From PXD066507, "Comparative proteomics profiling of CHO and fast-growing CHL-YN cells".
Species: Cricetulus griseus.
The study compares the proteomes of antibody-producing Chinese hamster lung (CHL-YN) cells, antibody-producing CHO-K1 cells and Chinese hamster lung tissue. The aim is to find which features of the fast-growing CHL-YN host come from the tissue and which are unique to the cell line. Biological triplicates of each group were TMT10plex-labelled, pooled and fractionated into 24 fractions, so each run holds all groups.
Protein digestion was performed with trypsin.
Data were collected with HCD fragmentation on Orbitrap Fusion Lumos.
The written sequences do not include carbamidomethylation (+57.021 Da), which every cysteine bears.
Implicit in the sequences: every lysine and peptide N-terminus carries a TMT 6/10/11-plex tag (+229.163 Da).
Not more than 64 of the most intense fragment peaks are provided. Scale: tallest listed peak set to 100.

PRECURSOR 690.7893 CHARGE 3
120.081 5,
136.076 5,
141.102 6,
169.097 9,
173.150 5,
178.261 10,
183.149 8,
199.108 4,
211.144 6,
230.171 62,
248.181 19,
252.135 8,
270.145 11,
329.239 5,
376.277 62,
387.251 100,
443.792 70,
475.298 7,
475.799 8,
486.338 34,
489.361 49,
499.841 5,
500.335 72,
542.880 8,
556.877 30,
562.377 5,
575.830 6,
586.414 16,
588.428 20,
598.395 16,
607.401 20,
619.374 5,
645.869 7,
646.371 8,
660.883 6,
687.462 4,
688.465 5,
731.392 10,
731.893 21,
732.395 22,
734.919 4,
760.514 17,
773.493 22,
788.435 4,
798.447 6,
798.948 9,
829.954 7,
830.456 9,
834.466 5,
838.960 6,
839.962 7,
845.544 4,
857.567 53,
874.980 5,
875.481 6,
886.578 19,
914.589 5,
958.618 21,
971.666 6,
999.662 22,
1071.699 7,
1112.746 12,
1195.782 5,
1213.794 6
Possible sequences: {"AKDLIITPATVLK": "secure, 99%"}
Elemental formula: C88[13C]12H175N18[15N]3O24
Calculated mass: 2069.3432 Da
Measured neutral mass: 2069.346 Da
Peak assignments:
141.10  internal-PA-CO
169.10  internal-PA
199.11  internal-TP
230.17  whole tag
252.14  internal-TPA-H2O
270.15  internal-TPA
376.28  y1
387.25  b3 2+
443.79  b4 2+
489.36  y2
500.34  b5 2+
556.88  b6 2+
588.43  y3
598.40  b7-H2O 2+
607.40  b7 2+
760.51  y5
773.49  b3
857.57  y6
886.58  b4
958.62  y7
971.67  a5
999.66  b5
1071.70  y8
1112.75  b6
1195.78  b7-H2O
1213.79  b7